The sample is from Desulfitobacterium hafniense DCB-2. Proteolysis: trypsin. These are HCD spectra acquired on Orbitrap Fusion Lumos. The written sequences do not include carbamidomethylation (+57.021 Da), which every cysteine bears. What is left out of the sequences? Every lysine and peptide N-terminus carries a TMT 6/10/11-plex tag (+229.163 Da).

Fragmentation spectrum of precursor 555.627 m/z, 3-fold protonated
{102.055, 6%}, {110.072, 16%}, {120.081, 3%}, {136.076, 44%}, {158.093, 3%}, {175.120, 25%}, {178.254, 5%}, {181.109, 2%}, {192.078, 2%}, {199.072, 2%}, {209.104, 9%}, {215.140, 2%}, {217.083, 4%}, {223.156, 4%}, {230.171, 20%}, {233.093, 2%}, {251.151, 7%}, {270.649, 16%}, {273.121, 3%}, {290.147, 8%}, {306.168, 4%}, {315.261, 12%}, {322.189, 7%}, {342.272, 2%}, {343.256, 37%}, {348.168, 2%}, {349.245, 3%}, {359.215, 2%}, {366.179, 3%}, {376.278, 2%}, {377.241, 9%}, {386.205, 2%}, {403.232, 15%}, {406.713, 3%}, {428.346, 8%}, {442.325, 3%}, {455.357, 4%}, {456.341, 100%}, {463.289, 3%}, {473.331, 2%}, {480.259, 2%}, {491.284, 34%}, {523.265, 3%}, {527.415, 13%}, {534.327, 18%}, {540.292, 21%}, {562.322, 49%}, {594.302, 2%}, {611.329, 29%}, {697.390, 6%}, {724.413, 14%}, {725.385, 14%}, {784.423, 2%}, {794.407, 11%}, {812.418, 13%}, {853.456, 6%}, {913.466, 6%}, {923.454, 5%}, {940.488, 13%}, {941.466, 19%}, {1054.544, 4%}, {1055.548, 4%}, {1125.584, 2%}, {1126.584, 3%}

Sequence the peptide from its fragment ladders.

Given a precursor m/z of 555.627 and a charge of 3+, the neutral mass equals 1663.859 Da.

Beginning at water plus a proton (19.018), read the y ions from the C-terminus:
y1 175.120: +156.102 = R
y2 290.147: +115.027 = D
y3 403.232: +113.085 = L/I
y4 540.292: +137.060 = H
y5 611.329: +71.037 = A
y6 724.413: +113.084 = L/I
y7 853.456: +129.043 = E
y8 940.488: +87.032 = S
From the last y ion up to MH+: 724.38 = a gap, not read here

b ions: N-terminus first, starting mass one proton (1.007):
b1 377.241: +376.234 = F with the terminal +229.16
b2 491.284: +114.043 = N
b3 562.322: +71.038 = A
b4 725.385: +163.063 = Y
b5 812.418: +87.033 = S
b6 941.466: +129.048 = E
b7 1054.544: +113.078 = L/I
b8 1125.584: +71.040 = A

The peptide comes out as FNAYSELAHLDR, calculated mass 1663.852 Da. Telling L from I takes more than these masses.

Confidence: high
Identified fragments:
175.120 → y1 +R
290.147 → y2 +D
403.232 → y3 +L
540.292 → y4 +H
270.649 → y4++
611.329 → y5 +A
306.168 → y5++
724.413 → y6 +L
853.456 → y7 +E
940.488 → y8 +S
377.241 → b1 +F
491.284 → b2 +N
562.322 → b3 +A
725.385 → b4 +Y
812.418 → b5 +S
941.466 → b6 +E
1054.544 → b7 +L
1125.584 → b8 +A
158.093 → y1-NH3
273.121 → y2-NH3
386.205 → y3-NH3
523.265 → y4-NH3
594.302 → y5-NH3
794.407 → b5-H2O
923.454 → b6-H2O
349.245 → a1
463.289 → a2
534.327 → a3
697.390 → a4
784.423 → a5
913.466 → a6
181.109 → int(AH-CO)
199.072 → int(SE-H2O)
209.104 → int(AH)
217.083 → int(SE)
223.156 → int(HL-CO)
251.151 → int(HL)
322.189 → int(LAH)
366.179 → int(HLD)
102.055 → imm(E)
110.072 → imm(H)
120.081 → imm(F)
136.076 → imm(Y)
230.171 → cleaved tag
1055.548 → b7 13C